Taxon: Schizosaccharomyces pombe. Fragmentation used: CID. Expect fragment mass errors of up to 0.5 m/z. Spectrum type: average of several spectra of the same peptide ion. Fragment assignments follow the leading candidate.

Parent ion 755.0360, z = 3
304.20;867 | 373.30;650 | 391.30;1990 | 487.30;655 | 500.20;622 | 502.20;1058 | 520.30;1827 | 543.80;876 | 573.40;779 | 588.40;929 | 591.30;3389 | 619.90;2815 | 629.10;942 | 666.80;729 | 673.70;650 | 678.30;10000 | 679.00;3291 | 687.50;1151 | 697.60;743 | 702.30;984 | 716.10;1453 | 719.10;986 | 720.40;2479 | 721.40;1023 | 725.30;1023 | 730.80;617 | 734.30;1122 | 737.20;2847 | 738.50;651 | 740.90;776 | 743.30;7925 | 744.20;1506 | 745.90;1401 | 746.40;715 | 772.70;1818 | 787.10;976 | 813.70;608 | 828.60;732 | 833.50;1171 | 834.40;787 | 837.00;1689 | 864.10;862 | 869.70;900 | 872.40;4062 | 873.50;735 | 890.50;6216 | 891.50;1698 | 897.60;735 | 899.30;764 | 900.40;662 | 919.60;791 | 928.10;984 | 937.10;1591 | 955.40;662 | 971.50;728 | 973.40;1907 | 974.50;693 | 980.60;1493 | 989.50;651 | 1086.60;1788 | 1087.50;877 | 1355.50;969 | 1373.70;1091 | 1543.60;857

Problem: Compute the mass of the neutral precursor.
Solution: Multiplying (m/z − 1.00728) by 3 gives a neutral mass of 2262.086 Da.

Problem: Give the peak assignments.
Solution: 304.20 -> y2, 373.30 -> y3-H2O, 391.30 -> y3, 487.30 -> b10^2, 502.20 -> y4-H2O, 520.30 -> y4, 543.80 -> b11^2, 573.40 -> y5-H2O, 591.30 -> y5, 629.10 -> b13-H2O^2, 678.30 -> b14-H2O^2, 687.50 -> b14^2, 702.30 -> y6-H2O, 716.10 -> b15^2, 720.40 -> y6, 721.40 -> y6 isotope, 772.70 -> b16^2, 833.50 -> y7, 834.40 -> y7 isotope, 837.00 -> b17^2, 872.40 -> b18^2, 890.50 -> y8, 891.50 -> y8 isotope, 928.10 -> b19-H2O^2, 937.10 -> b19^2, 955.40 -> b10-H2O, 973.40 -> b10, 974.50 -> b10 isotope, 980.60 -> b20^2, 989.50 -> y9, 1086.60 -> b11, 1087.50 -> b11 isotope, 1373.70 -> b14

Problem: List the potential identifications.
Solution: SPSASDIESVLSTVGIEAESER (confidence 0.99)

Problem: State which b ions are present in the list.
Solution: b10, b11, b14, b15, b16, b17, b18, b19 and b20.

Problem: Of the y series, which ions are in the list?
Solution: y2, y3, y4, y5, y6, y7, y8 and y9.